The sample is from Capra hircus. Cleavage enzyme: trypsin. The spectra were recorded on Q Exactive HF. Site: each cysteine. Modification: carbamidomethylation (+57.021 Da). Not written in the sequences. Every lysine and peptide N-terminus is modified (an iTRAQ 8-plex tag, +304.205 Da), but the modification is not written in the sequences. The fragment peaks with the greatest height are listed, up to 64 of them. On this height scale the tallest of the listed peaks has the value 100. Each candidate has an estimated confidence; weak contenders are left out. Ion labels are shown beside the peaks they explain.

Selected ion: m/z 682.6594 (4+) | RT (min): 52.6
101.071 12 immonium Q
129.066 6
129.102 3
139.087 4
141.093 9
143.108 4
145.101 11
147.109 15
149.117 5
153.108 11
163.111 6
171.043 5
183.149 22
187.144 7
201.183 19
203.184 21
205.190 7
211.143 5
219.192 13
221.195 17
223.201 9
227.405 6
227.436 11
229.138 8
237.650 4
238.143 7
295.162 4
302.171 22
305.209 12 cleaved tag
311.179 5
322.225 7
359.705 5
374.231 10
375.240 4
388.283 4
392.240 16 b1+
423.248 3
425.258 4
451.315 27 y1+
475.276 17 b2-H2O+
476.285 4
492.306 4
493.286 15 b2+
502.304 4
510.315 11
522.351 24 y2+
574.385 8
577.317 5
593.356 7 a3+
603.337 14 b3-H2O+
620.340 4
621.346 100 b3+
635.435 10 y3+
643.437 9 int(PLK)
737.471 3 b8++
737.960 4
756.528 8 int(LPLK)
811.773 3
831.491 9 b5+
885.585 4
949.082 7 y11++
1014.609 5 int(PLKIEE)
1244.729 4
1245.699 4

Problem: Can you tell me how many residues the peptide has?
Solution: It contains 16 residues.

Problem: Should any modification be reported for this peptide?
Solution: No modification to report.

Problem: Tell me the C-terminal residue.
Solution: K, lysine.

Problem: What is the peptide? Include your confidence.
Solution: STQPLPLKIEEFTLAK
How sure: 99%